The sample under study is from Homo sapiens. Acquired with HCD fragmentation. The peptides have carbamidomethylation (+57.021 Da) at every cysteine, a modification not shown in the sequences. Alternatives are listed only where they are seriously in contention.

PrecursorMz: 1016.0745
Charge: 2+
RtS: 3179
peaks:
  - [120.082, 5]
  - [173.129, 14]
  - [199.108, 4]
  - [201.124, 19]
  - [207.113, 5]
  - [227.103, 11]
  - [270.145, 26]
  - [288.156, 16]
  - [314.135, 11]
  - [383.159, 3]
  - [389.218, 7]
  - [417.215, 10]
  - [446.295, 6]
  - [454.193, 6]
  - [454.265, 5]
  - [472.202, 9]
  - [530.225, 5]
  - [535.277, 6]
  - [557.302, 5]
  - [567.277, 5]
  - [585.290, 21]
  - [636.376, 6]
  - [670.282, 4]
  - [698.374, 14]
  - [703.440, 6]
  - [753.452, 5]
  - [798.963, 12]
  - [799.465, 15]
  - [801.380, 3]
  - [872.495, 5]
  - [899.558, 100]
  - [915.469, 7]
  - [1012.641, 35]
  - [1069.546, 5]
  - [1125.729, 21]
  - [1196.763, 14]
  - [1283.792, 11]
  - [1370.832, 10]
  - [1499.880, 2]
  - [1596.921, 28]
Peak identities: y(9) at 899.558 | y(10) at 1012.641 | y(16) at 1596.921 | b(3)-H2O at 270.145 | int(PESSAI) at 585.290 | y(11) at 1125.729 | b(2) at 201.124 | b(3) at 288.156 | y(16)++ iso1 at 799.465 | a(2) at 173.129 | y(12) at 1196.763 | y(16)++ at 798.963 | int(PE) at 227.103 | y(13) at 1283.792 | int(PES) at 314.135 | b(4)-H2O at 417.215 | y(14) at 1370.832 | int(PESSA) at 472.202 | y(4) at 446.295 | y(7) at 703.440 | y(17)++ at 872.495 | int(PVSGI) at 454.265 | imm. F at 120.082 | int(PE-CO) at 199.108 | y(15) at 1499.880
Shortlist:
#1 SISFPESSAIIPVSGITVVK (0.99)
Modifications: none | Formula: C93H155N21O29 | Monoisotopic mass: 2030.1300 Da | Mass error: +2.2 ppm | Share of listed intensity explained: 83% | Cleavages seen: 12 of 19 | Measured neutral mass: 2030.134 Da | Order taken from the database: S1-I2, P12-V13, S14-I16, T17-K20